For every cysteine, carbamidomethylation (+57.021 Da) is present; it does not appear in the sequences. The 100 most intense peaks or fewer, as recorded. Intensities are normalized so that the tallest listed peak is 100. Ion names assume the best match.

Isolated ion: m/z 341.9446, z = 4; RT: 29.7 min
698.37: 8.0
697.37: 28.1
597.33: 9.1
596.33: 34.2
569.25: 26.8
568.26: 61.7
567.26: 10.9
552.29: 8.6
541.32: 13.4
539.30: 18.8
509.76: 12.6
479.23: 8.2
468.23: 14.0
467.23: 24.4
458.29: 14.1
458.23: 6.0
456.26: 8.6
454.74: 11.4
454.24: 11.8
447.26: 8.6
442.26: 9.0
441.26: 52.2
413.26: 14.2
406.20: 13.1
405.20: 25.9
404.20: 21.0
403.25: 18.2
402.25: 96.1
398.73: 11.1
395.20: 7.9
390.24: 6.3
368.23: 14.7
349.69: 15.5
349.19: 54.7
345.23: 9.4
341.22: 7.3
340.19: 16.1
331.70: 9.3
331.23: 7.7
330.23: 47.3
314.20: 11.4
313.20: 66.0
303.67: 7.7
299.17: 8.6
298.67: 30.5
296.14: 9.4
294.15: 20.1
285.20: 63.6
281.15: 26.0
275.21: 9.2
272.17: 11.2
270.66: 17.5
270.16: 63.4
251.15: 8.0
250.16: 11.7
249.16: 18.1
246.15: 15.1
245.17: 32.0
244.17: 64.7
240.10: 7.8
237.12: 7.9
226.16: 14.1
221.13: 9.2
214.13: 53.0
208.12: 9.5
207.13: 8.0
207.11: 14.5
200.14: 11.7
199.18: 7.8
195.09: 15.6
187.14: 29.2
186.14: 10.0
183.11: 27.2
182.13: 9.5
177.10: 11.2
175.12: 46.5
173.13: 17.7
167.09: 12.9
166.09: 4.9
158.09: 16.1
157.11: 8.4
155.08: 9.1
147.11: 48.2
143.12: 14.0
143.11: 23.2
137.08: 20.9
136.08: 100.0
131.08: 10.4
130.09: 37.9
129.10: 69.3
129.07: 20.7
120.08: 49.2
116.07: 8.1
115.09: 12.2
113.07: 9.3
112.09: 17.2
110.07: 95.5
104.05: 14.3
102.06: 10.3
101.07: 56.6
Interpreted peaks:
ion	m/z
y1	175.12
y3	345.23
y4	402.25
y5	539.30
y5^2	270.16
y6	596.33
y6^2	298.67
y7	697.37
y7^2	349.19
y8^2	398.73
b2	214.13
b3	313.20
b4	441.26
b4^2	221.13
y1-H2O	157.11
y1-NH3	158.09
y7-H2O^2	340.19
y9-NH3^2	454.24
b5-NH3	552.29
a2	186.14
a3	285.20
a4	413.26
int TGH	296.14
int VTGH	395.20
Q immonium	101.07
H immonium	110.07
R-NH3 immonium	112.09
y5^2+i	270.66
y6^2+i	299.17
b3+i	314.20
y7^2+i	349.69
y4+i	403.25
b4+i	442.26
y9-NH3^2+i	454.74
y6+i	597.33
y7+i	698.37
Call: RGVQQVTGHGGLR 99%
PTMs: none
Molecular formula: C56H97N23O17
Matched intensity: 45%
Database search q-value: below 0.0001
Protein match: NADH dehydrogenase [ubiquinone] 1 alpha subcomplex subunit 12 (Ndufa12, Q7TMF3)
Position in protein: 9-21
Precursor neutral mass: 1363.749 Da
Residues the ladder does not order: R1-G2, G11-L12

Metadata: The sample was prepared from Mus musculus. The sample: strain: A20; tumor type: B cell lymphoma; extract: membrane-enriched fraction. Protease used: trypsin. The peptide ions were fragmented by HCD; the mass spectrometer was Q Exactive.